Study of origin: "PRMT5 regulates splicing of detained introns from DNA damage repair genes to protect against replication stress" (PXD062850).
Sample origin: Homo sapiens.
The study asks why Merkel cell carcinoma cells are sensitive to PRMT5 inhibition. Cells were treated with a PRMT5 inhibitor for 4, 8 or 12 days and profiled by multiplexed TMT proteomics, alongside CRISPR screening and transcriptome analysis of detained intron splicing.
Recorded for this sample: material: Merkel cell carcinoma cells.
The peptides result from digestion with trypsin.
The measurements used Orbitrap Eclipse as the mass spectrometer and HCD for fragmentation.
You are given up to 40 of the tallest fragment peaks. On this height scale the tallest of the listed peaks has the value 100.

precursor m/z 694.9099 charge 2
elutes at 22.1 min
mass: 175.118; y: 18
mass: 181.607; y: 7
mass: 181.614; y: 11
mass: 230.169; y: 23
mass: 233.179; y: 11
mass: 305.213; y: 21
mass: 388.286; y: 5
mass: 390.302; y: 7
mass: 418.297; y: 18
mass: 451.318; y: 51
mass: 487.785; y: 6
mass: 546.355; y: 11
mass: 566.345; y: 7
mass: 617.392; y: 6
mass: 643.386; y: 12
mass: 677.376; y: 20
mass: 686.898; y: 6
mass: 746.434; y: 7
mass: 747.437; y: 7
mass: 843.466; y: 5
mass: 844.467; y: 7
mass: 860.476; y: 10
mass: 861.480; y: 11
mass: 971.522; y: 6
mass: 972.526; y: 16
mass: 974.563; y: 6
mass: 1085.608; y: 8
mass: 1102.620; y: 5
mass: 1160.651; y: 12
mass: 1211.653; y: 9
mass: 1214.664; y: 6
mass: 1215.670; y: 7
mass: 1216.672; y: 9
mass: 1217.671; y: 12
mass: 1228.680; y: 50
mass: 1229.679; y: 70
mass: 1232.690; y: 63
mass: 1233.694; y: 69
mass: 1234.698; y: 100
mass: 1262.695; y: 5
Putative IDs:
1. [TMTpro]-LQAENLQLR - strong
Modified residues: a TMTpro tag on the N-terminus; Elemental formula: C54[13C]7H106N16[15N]2O18; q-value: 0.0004; From protein: ARF GTPase-activating protein GIT1 (GIT1, Q9Y2X7); Position in protein: 464-472; Measured neutral mass: 1387.805 Da
Annotated peaks:
mass: 175.118; y: 18; id: y_1
mass: 181.607; y: 7; id: ?
mass: 181.614; y: 11; id: ?
mass: 230.169; y: 23; id: ?
mass: 233.179; y: 11; id: ?
mass: 305.213; y: 21; id: intact tag
mass: 388.286; y: 5; id: ?
mass: 390.302; y: 7; id: a_1
mass: 418.297; y: 18; id: b_1
mass: 451.318; y: 51; id: ?
mass: 487.785; y: 6; id: ?
mass: 546.355; y: 11; id: b_2
mass: 566.345; y: 7; id: ?
mass: 617.392; y: 6; id: b_3
mass: 643.386; y: 12; id: y_5
mass: 677.376; y: 20; id: ?
mass: 686.898; y: 6; id: ?
mass: 746.434; y: 7; id: b_4
mass: 747.437; y: 7; id: ?
mass: 843.466; y: 5; id: y_7
mass: 844.467; y: 7; id: ?
mass: 860.476; y: 10; id: b_5
mass: 861.480; y: 11; id: b_5 13C
mass: 971.522; y: 6; id: y_8
mass: 972.526; y: 16; id: ?
mass: 974.563; y: 6; id: ?
mass: 1085.608; y: 8; id: ?
mass: 1102.620; y: 5; id: ?
mass: 1160.651; y: 12; id: ?
mass: 1211.653; y: 9; id: ?
mass: 1214.664; y: 6; id: ?
mass: 1215.670; y: 7; id: ?
mass: 1216.672; y: 9; id: ?
mass: 1217.671; y: 12; id: ?
mass: 1228.680; y: 50; id: ?
mass: 1229.679; y: 70; id: ?
mass: 1232.690; y: 63; id: ?
mass: 1233.694; y: 69; id: ?
mass: 1234.698; y: 100; id: ?
mass: 1262.695; y: 5; id: ?